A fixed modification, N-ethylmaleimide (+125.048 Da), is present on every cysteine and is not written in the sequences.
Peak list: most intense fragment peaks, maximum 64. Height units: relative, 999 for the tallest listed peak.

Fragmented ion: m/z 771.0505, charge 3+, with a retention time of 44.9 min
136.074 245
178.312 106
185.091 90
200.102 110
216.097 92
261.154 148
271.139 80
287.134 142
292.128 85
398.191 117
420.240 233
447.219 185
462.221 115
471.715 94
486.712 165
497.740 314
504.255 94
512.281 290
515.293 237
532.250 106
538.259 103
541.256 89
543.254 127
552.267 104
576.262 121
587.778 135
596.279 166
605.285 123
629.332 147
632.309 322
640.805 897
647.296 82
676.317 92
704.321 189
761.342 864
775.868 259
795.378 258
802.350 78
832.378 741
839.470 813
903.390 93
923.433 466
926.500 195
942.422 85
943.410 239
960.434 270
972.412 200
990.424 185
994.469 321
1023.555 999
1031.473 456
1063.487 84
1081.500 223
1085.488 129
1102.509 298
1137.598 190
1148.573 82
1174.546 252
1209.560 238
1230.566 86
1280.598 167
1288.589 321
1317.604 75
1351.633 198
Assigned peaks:
515.29	y5
629.33	y6 +N
839.47	y8 +PL
420.24	y8(2+)
926.50	y9 +S
1023.56	y10 +P
512.28	y10(2+)
1137.60	y11 +N
292.13	b2 +YQ
802.35	b8
903.39	b9 +T
990.42	b10 +S
1174.55	b12 +LA
587.78	b12(2+)
1288.59	b13 +N
972.41	b10-18
486.71	b10-18(2+)
543.25	b11-18(2+)
216.10	int(AGS)
287.13	int(AGSA)
136.07	immonium Y
ID: YQSHAGSATSLANPSPLNPAATR
Reliability: 99%
PTMs: none; Molecular formula: C98H155N31O34; Precursor mass error: -2.4 ppm; Explained intensity: 36%; Backbone bonds with an ion: 10 of 22; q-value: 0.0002; Order taken from the database: Y1-Q2, S3-A8, L11-A12, P16-L17, P19-R23

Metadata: Species listed for the study: Yarrowia lipolytica and Rhodotorula toruloides. Conditions of this sample: strain: IFO0880; material: cells; method: label-free data-dependent acquisition, Orbitrap Fusion Lumos. The peptides result from digestion with trypsin. Fragmentation was carried out by HCD.